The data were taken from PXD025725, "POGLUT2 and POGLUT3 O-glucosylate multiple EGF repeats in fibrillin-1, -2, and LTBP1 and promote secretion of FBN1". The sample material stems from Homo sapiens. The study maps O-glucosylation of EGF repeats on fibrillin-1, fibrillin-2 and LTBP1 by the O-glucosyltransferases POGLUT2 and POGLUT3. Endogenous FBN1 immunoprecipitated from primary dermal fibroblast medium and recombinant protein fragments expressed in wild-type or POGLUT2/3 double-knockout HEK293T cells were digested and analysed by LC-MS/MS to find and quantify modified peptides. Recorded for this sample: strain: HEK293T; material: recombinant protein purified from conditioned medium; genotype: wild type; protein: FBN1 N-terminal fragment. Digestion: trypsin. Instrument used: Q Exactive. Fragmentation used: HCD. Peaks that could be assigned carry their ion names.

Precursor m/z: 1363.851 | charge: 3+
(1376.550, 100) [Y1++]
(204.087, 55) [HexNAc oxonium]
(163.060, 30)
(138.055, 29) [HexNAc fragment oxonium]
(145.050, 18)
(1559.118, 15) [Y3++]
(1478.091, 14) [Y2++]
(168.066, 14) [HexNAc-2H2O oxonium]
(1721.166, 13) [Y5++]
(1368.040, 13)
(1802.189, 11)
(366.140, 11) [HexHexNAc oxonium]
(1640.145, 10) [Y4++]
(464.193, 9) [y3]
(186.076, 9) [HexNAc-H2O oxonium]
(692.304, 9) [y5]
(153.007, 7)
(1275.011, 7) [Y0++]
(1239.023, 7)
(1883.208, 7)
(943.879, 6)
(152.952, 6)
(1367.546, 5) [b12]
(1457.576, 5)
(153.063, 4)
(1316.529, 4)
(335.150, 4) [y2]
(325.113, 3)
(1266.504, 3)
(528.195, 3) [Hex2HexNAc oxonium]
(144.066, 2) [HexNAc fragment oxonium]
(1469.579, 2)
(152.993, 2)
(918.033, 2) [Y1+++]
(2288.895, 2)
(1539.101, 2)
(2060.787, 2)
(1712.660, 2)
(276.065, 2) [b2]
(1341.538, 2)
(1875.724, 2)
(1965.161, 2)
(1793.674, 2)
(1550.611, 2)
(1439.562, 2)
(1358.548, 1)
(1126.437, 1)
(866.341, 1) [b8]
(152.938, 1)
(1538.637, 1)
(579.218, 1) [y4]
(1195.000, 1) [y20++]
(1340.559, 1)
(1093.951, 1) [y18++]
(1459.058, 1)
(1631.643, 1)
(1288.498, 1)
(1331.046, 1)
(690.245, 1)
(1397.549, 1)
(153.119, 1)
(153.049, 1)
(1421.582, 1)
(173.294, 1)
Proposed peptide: C(cam)DSGFALDSEERN(HexNAc2Hex7)C(cam)TDIDEC(cam)R, probability 90%
Mods: carbamidomethylation on C1, an N-glycan of composition HexNAc2Hex7 on N13, carbamidomethylation on C14 and carbamidomethylation on C20; Bond coverage: 9 of 20; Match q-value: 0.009; Protein: Fibrillin-1 (FBN1, P35555)